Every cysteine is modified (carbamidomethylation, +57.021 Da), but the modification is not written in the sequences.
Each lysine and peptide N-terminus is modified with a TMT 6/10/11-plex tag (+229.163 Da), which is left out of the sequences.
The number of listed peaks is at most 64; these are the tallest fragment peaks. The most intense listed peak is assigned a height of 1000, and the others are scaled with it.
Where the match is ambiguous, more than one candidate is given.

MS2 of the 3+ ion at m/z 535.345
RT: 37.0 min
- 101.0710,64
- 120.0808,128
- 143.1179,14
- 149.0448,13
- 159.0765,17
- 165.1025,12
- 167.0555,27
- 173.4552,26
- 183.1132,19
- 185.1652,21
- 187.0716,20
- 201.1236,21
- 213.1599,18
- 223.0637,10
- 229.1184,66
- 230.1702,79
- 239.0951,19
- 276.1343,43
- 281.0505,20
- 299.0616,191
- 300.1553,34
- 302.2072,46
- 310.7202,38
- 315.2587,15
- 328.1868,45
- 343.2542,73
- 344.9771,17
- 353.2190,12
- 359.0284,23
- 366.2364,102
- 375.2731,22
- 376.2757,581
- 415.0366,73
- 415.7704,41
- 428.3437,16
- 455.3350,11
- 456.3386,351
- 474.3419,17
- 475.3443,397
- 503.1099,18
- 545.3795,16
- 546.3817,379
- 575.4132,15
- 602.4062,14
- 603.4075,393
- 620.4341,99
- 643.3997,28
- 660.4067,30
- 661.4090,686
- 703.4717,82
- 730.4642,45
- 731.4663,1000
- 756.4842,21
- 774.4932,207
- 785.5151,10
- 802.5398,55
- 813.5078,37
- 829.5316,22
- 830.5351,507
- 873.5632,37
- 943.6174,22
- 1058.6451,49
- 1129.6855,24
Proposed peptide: LIFQVLDAVK, very high, 99%
Mods: only the fixed ones | Elemental formula: C71[13C]8H132N14[15N]2O18 | From protein: Calcium/calmodulin-dependent protein kinase type 1 (CAMK1, Q14012) | Location: 121-130 | Taxon: Homo sapiens
Labelled peaks: 731.47 b4, 661.41 y4, 376.28 y1, 830.54 b5, 475.34 y2, 603.41 b3, 546.38 y3, 456.34 b2, 774.49 y5, 120.08 imm. F, 703.47 a4, 230.17 whole tag, 343.25 b1, 229.12 internal-LD, 101.07 imm. Q, 802.54 a5, 1058.65 b7, 328.19 internal-VLD, 276.13 internal-FQ, 873.56 y6, 813.51 b5-NH3, 300.16 internal-LDA, 643.40 y4-H2O, 1129.69 b8, 943.62 b6, 185.17 internal-VL-CO, 201.12 internal-LD-CO, 756.48 y5-H2O, 187.07 internal-DA, 213.16 internal-VL, 159.08 internal-DA-CO, 428.34 a2, 315.26 a1, 575.41 a3

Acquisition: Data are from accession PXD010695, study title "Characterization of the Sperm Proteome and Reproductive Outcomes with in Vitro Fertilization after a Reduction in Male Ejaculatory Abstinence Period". Derived from Homo sapiens. The sample: material: sperm from semen; clinical group: normal. Protein cleavage by trypsin. Instrument used: Orbitrap Fusion. Fragmentation used: HCD.